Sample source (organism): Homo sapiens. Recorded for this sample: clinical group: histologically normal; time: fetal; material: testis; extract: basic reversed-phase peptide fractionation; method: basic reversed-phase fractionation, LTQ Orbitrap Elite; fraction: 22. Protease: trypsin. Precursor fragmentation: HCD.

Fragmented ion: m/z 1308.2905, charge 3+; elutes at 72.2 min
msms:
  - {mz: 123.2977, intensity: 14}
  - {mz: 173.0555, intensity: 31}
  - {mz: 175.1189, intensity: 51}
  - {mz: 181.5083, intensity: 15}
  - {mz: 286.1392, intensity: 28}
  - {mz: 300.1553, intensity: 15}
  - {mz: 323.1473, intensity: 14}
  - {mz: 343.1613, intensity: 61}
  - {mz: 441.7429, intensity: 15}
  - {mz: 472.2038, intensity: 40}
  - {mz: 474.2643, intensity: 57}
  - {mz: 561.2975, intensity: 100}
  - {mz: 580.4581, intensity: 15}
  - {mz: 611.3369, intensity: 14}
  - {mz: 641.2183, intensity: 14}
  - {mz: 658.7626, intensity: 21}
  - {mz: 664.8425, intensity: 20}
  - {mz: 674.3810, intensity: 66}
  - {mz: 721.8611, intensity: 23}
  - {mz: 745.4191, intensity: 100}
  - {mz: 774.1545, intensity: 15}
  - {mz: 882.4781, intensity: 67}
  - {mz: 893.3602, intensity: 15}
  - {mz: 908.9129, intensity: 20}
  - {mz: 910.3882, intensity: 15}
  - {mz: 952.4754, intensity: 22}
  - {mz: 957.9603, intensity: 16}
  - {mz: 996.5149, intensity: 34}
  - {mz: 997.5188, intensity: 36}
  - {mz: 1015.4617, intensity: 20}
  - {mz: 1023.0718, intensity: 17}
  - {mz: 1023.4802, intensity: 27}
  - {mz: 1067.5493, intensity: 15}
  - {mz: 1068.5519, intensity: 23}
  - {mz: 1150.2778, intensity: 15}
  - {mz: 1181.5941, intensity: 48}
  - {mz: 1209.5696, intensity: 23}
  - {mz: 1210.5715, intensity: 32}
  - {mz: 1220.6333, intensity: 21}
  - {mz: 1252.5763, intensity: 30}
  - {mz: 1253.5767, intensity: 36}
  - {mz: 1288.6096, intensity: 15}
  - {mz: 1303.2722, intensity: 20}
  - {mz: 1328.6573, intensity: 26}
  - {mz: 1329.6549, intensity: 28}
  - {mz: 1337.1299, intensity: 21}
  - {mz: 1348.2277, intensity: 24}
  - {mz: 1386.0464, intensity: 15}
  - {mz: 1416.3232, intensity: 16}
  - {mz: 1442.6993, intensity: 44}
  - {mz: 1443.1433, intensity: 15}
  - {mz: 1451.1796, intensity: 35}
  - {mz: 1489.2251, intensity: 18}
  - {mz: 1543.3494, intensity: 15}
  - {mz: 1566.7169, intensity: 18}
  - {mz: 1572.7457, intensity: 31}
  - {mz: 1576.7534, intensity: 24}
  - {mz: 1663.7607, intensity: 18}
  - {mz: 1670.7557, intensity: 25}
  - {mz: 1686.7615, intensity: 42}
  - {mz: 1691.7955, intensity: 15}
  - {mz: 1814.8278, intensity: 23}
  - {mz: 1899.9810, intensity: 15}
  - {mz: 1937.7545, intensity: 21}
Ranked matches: {"(carb)-EIGEATEHLTQLEADLTDVQDENFNANHALSGLER": 0.99}
Modifications: carbamylation on the N-terminus; Calculated monoisotopic mass: 3921.8253 Da; Matched intensity: 62%; Backbone bonds with an ion: 20 of 34; Source protein: Laminin subunit beta-2 (LAMB2, P55268); Protein positions: 1268-1302; Observed mass: 3921.850 Da; Order taken from the database: A5-H8, T10-Q11, L12-V19, D21-E22, G32-E34
Fragment assignments:
b1+	173.0555
y1+	175.1189
b2+	286.1392
int(IGE)	300.1553
int(ANH)	323.1473
b3+	343.1613
y8++	441.7429
b4+	472.2038
y4+	474.2643
y5+	561.2975
y12++	664.8425
y6+	674.3810
y13++	721.8611
y7+	745.4191
y8+	882.4781
b8+	910.3882
y9+	996.5149
y9+ M+1	997.5188
b9+	1023.4802
y10+	1067.5493
y11+	1181.5941
b11+	1252.5763
b11+ M+1	1253.5767
y12+	1328.6573
y12+ M+1	1329.6549
y13+	1442.6993
b15-NH3+	1663.7607
y15+	1686.7615
y16+	1814.8278